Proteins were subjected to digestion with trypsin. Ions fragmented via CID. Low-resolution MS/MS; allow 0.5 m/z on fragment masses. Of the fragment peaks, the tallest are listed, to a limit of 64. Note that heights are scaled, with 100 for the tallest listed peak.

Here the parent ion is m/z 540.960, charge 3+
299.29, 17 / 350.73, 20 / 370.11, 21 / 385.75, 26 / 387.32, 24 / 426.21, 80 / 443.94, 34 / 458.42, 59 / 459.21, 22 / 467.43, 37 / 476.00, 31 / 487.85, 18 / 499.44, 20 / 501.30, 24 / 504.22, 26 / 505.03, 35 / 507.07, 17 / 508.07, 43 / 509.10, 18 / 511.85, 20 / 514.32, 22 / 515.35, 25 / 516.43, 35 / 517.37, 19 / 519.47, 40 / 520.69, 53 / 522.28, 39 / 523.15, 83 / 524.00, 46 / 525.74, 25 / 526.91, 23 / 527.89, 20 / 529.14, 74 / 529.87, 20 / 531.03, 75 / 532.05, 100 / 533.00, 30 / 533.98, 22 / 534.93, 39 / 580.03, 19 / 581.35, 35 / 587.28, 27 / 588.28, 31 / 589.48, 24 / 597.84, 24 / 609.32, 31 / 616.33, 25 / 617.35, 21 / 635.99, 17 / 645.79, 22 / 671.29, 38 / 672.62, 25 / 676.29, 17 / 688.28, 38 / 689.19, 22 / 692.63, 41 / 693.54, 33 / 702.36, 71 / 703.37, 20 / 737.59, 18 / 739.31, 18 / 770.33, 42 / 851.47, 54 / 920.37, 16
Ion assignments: y6 688.28; y7 +Y 851.47; y8(2+) +V 476.00; y9(2+) +G 504.22; b3 +LQQ 370.11; b4 +M 501.30; b6 +LG 671.29; b7 +V 770.33; b7(2+) 385.75; b8(2+) +Y 467.43; b11(2+) +DEI 645.79; b12(2+) +L 702.36; y7(2+) or y4-18 426.21; prec-18(3+) 534.93; y6 iso1 689.19
Proposed peptide: LQQMLGVYDEILAK
Confidence: tentative
Alternatives: LQQMIGVYDEILAK (tentative)
Leucine and isoleucine cannot be told apart here.
Observed mass: 1619.858 Da